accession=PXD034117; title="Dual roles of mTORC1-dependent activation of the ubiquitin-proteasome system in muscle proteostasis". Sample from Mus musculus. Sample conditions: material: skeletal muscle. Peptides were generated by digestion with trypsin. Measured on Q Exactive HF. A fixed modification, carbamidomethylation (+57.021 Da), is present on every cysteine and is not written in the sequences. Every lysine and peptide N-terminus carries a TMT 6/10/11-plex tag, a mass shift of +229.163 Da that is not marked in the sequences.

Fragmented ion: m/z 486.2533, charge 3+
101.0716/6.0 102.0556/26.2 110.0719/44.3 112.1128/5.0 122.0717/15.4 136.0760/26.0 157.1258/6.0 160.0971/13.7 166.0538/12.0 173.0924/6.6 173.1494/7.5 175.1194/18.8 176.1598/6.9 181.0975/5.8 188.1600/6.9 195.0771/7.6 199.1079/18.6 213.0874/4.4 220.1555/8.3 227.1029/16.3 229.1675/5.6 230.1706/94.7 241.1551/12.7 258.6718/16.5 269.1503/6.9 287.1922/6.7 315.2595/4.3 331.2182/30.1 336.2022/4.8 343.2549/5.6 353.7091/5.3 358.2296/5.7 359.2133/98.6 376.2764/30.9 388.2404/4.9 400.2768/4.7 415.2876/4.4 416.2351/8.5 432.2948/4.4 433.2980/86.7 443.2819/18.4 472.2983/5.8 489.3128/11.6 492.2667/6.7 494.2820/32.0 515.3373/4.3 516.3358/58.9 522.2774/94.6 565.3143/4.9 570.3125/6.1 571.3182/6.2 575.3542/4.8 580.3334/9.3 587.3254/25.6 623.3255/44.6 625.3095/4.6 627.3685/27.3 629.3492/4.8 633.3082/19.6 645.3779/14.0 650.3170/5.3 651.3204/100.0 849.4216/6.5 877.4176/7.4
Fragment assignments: 376.2764 = y1 +K | 433.2980 = y2 +G | 580.3334 = y3 +M(ox) | 359.2133 = b1 +E | 522.2774 = b2 +Y | 651.3204 = b3 +E | 877.4176 = b5 +PE | 415.2876 = y2-18 | 516.3358 = y3-64 | 645.3779 = y4-64 | 633.3082 = b3-18 | 331.2182 = a1 | 494.2820 = a2 | 623.3255 = a3 | 849.4216 = a5 | 199.1079 = int EP-28 | 227.1029 = int EP | 102.0556 = immonium E | 136.0760 = immonium Y | 230.1706 = intact tag
Assignment: EYEPEM(ox)GK
Confidence in the match: 0.99
Modifications: oxidation on M6 | Molecular formula: C58[13C]8H103N11[15N]2O21S | Monoisotopic mass: 1455.7321 Da | Precursor error: +4.1 ppm | Bonds covered: 6 of 7 | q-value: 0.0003 | Observed mass: 1455.738 Da